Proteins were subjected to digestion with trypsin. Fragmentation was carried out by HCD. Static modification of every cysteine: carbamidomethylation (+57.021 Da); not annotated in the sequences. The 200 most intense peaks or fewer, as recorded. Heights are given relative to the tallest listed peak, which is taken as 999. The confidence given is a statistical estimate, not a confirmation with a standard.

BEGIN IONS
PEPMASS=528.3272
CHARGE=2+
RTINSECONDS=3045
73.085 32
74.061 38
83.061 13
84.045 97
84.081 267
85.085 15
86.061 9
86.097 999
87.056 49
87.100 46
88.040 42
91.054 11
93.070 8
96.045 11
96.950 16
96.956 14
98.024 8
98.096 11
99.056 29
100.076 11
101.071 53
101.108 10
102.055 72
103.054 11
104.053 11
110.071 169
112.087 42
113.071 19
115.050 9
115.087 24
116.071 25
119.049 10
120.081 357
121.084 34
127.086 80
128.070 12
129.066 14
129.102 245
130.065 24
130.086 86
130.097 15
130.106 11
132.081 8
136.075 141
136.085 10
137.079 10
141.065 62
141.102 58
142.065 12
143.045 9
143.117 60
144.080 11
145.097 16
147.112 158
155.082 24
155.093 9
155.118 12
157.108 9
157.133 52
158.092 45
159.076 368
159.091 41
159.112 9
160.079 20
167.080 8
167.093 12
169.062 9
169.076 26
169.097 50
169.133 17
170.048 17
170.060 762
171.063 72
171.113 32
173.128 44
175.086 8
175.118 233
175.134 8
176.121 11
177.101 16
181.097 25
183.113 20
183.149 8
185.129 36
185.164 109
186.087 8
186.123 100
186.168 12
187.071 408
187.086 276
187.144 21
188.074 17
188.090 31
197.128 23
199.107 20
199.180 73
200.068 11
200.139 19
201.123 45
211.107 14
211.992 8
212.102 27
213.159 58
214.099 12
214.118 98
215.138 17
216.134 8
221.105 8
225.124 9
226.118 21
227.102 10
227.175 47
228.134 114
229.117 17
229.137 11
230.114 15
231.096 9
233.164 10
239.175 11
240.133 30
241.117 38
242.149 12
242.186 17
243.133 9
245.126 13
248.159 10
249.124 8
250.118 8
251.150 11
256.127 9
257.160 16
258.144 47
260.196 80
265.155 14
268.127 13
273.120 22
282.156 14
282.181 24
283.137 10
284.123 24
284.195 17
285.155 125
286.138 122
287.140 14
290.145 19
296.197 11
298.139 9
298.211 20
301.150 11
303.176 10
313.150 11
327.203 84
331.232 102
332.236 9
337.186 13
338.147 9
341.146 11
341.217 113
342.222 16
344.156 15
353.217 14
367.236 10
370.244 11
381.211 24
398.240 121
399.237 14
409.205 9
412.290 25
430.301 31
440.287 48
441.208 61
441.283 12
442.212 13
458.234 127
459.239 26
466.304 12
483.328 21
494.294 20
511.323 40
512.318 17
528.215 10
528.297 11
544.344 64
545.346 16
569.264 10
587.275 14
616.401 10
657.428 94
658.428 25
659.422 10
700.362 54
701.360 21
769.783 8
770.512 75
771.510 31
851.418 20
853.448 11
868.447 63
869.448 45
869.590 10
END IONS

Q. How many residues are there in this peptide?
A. 10 residues long.

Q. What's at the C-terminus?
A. Lysine [K].

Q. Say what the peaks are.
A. [(147.112, "y1 +K"), (260.196, "y2 +I"), (331.232, "y3 +A"), (430.301, "y4 +V"), (544.344, "y5 +N"), (657.428, "y6 +I"), (770.512, "y7 +L"), (187.071, "b2 +DA"), (286.138, "b3 +V"), (129.102, "y1-18"), (130.086, "y1-17"), (242.186, "y2-18"), (412.290, "y4-18"), (169.062, "b2-18"), (268.127, "b3-18"), (381.211, "b4-18"), (494.294, "b5-18"), (88.040, "a1"), (159.076, "a2"), (258.144, "a3"), (284.195, "internal AVL"), (285.155, "internal NVA"), (327.203, "internal INV"), (341.217, "internal LIN"), (398.240, "internal INVA"), (440.287, "internal VLIN"), (84.081, "K-17 immonium"), (86.097, "L/I immonium"), (87.056, "N immonium"), (101.108, "K immonium"), (85.085, "K-17 immonium+i"), (87.100, "L/I immonium+i"), (160.079, "a2+i"), (188.074, "b2+i"), (287.140, "b3+i"), (332.236, "y3+i"), (342.222, "internal LIN+i"), (545.346, "y5+i"), (658.428, "y6+i"), (771.510, "y7+i")]

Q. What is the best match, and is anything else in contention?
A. DAVLINVAIK - 99%

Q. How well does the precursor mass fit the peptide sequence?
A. The mass error is +1.1 ppm, as the calculated m/z is 528.3266.